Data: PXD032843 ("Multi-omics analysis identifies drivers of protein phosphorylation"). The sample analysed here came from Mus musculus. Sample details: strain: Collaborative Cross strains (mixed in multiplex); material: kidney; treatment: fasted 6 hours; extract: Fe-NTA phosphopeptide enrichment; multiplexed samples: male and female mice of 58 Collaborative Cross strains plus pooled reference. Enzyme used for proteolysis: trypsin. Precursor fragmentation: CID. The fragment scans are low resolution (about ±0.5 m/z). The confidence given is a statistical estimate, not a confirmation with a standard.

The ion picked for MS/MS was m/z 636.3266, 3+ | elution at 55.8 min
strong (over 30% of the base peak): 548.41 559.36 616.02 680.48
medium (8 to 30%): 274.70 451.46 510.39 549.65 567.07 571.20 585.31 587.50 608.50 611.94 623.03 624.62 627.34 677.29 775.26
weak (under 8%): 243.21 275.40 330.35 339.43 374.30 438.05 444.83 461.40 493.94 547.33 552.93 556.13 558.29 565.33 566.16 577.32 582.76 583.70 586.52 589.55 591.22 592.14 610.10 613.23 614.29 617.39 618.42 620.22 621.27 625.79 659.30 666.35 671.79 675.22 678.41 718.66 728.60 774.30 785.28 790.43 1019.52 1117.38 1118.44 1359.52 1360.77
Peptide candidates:
* (+304.21)-GVS(+79.97)M(+15.99)PNMLEPK(+304.21) (prob. 0.98)
Molecular formula: C67[13C]14H138N15[15N]4O26PS2; Theoretical neutral mass: 1905.9591 Da; Precursor error: -0.6 ppm; Bond coverage: 6 of 10; Residues the ladder does not order: G1-M4, P5-N6
Labelled peaks: 451.46 [y1], 548.41 [y2], 274.70 [y2++], 790.43 [y4], 775.26 [b4], 493.94 [b6++], 1117.38 [b7], 559.36 [b7++], 616.02 [b8++], 1359.52 [b9], 680.48 [b9++], 659.30 [y3-H2O], 774.30 [b5-H3PO4], 444.83 [b6-H3PO4++], 1019.52 [b7-H3PO4], 510.39 [b7-H3PO4++], 567.07 [y7++ or b8-H3PO4++], 677.29 [y3 or b4-H3PO4], 1118.44 [b7 iso1]